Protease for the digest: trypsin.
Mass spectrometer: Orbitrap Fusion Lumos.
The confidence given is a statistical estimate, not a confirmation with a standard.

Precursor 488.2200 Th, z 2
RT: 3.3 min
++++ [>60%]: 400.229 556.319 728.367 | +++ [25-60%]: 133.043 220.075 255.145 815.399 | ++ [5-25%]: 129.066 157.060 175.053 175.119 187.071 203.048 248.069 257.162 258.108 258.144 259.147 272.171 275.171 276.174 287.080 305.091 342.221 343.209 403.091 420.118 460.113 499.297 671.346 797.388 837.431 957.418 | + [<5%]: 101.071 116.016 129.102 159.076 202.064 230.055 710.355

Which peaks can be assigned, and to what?
y8	728.367
y4	400.229
y6	556.319
y9	815.399
a2	220.075
a1	133.043
y2-NH3	255.145
y7	671.346
y2	272.171
b2	248.069
y5	499.297
y1	175.119
b3	305.091
GA internal	129.066
y9-H2O	797.388
y3	343.209
b3-H2O	287.080
b4	420.118
y8-H2O	710.355
GA-CO internal	101.071

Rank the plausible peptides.
C[Carbamidomethyl]SGDGVGAPR
Confidence in the match: 0.99

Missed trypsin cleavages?
None were missed.

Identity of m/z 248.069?
The ion b2 accounts for m/z 248.069: the first 2 residues (CS), charge 1+.

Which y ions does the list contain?
y1, y2, y3, y4, y5, y6, y7, y8 and y9.

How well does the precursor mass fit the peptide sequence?
+1.5 ppm, based on a calculated m/z of 488.2193.